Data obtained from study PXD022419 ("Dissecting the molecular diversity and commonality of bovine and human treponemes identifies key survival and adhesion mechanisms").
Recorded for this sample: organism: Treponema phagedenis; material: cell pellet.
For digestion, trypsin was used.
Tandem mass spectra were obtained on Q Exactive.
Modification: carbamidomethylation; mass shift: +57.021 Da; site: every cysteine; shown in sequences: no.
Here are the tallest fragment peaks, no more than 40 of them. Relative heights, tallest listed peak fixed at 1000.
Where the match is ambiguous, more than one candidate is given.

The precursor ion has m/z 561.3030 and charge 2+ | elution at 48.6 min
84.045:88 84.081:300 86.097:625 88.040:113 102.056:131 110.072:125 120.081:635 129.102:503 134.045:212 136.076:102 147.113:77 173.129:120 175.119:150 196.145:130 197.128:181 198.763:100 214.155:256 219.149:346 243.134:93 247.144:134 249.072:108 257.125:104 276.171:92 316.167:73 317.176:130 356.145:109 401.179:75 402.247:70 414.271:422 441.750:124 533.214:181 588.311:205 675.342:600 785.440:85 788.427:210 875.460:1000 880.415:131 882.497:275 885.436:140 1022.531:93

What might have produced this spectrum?
  VFSLSGELNR (0.99)

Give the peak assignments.
y8 875.460; Imm-F 120.081; Imm-L/I 86.097; y6 675.342; a2 219.149; y7 788.427; y5 588.311; y1 175.119; b2 247.144; Imm-E 102.056; y9 1022.531; int(EL) 243.134; Imm-E-18 84.045; b3-18 316.167; y3 402.247

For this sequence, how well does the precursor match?
theoretical_mz=561.3011; error=+3.4 ppm.

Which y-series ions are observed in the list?
y1, y3, y5, y6, y7, y8 and y9.